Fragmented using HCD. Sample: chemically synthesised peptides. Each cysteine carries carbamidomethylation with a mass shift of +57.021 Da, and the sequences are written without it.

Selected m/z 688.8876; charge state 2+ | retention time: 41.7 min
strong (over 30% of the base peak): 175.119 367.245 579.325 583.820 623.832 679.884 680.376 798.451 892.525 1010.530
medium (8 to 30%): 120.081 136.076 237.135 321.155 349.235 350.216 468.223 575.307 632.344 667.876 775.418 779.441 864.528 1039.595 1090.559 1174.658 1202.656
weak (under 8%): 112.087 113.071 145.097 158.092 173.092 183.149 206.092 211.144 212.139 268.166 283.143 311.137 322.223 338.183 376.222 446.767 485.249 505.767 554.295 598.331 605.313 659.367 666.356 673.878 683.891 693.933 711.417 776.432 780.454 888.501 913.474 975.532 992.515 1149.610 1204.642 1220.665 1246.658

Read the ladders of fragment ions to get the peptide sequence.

At charge 2+, a precursor m/z of 688.8876 gives a neutral mass of 1375.761 Da.

In the y series, reading runs from the C-terminus and begins at water plus a proton (19.018):
y1 175.119: +156.101 = R
y2 338.183: +163.064 = Y
y3 485.249: +147.066 = F
y4 598.331: +113.082 = L/I
y5 711.417: +113.086 = L/I
y6 798.451: +87.034 = S
y7 913.474: +115.023 = D
y8 1010.530: +97.056 = P
From the end of the y ladder to the whole peptide (MH+): 366.24 = an unassigned stretch

b ladder (N-terminus first), start = proton (1.007):
b2 211.144: +210.137 = a gap that may be L/I + P (this step gives no order)
b3 367.245: +156.101 = R
b5 579.325: +212.080 = a gap that may be D + P (this step gives no order)
b6 666.356: +87.031 = S
b7 779.441: +113.085 = L/I
b8 892.525: +113.084 = L/I
b9 1039.595: +147.070 = F
b10 1202.656: +163.061 = Y
Last b ion to whole peptide (MH+, less water): 156.10 = R

Result: [gap 210.137]RPDSLLFYR, incomplete where a mass is shown. I and L are not distinguished.

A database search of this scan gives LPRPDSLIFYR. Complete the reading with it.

LP weighs 210.137, for the gap of 210.137.
Whole peptide: calculated 1375.761 Da, measured 1375.761.

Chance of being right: 0.99
Annotated peaks:
- y8, 1010.530
- y6, 798.451
- b5, 579.325
- parent-NH3^2, 680.376
- y1, 175.119
- b8, 892.525
- parent-H2O^2, 679.884
- y9^2, 583.820
- b3, 367.245
- y10-NH3^2, 623.832
- b9, 1039.595
- y10^2, 632.344
- y2-NH3, 321.155
- b7, 779.441
- b10, 1202.656
- y3-NH3, 468.223
- immonium F, 120.081
- a10, 1174.658
- y9-NH3^2, 575.307
- immonium Y, 136.076
- b3-H2O, 349.235
- a8, 864.528
- b3-NH3, 350.216
- b6, 666.356
- y1-NH3, 158.092
- y9-NH3, 1149.610
- int. FY-CO, 283.143
- y8^2, 505.767
- immonium R-NH3, 112.087
- y2, 338.183
- a2, 183.149
- y7, 913.474
- int. FY, 311.137
- y3, 485.249
- y4, 598.331
- y8-H2O, 992.515
- y5, 711.417
- y10-NH3, 1246.658
- b8^2, 446.767
- b2, 211.144